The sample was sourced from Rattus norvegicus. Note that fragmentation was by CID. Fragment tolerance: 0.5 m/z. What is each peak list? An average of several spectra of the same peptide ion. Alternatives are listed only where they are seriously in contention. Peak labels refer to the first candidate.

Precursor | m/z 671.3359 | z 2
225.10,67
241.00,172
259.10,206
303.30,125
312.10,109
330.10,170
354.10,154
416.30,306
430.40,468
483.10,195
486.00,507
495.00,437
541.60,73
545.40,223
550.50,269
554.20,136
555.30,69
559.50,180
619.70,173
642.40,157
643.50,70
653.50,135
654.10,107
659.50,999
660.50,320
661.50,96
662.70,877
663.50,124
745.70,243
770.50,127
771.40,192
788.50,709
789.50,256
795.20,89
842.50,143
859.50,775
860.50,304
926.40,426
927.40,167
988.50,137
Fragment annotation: b2 at 225.10, y2 at 303.30, b3 at 354.10, y3 at 416.30, y7++ at 430.40, b4 at 483.10, y8++ at 495.00, y4 at 545.40, y9-H2O++ at 550.50, b5 at 554.20, y9++ at 559.50, y5-NH3 at 642.40, y5-NH3 M+1 at 643.50, y5 at 659.50, y5 M+1 at 660.50, parent-H2O++ at 662.70, y6-H2O at 770.50, y6-NH3 at 771.40, y6 at 788.50, y6 M+1 at 789.50, y7-NH3 at 842.50, y7 at 859.50, y7 M+1 at 860.50, b8 at 926.40, b8 M+1 at 927.40, y8 at 988.50
Assignment: Q[-17.0265]LEEAENELKR [0.99]
Modified residues: cyclisation to pyroglutamate on Q1 | Molecular formula: C56H92N16O22 | Matched intensity: 78%